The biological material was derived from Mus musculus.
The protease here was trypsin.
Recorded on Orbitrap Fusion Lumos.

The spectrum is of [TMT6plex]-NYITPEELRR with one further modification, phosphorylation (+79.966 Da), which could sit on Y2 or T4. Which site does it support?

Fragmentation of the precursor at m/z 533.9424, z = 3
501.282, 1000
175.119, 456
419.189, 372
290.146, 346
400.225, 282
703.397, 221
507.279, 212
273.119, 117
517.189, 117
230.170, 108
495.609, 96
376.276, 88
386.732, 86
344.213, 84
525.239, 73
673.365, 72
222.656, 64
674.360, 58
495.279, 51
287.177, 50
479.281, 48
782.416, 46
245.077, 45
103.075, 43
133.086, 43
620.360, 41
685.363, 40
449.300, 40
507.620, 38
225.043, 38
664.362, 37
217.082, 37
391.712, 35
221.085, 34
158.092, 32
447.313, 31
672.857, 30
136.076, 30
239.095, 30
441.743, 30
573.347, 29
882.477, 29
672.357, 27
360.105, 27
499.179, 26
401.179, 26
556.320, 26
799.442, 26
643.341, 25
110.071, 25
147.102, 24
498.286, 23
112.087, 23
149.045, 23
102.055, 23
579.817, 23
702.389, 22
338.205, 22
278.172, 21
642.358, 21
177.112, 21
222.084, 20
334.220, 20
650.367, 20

A modification at T4 accounts for b2 at 507.279 and b3 at 620.360, whereas one at Y2 does not. The modification is placed on T4, which gives [TMT6plex]-NYIT[Phospho]PEELRR.

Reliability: 99%
Peaks accounted for: 102.055 = imm E | 112.087 = imm R-17 | 136.076 = imm Y | 158.092 = y1-17 | 175.119 = y1 | 222.656 = y3^2 | 230.170 = intact tag | 278.172 = y4-18^2 | 287.177 = y4^2 | 344.213 = b1 | 391.712 = y6-17^2 | 400.225 = y6^2 | 441.743 = y7-98^2 | 479.281 = a2 | 498.286 = y8-98^2 | 501.282 = parent-98^3 | 507.279 = b2 | 556.320 = y4-17 | 573.347 = y4 | 579.817 = y9-98^2 | 620.360 = b3 | 664.362 = b9-98^2 | 685.363 = y5-17 | 702.389 = y5 | 703.397 = b4-98 | 782.416 = y6-17 | 799.442 = y6 | 882.477 = y7-98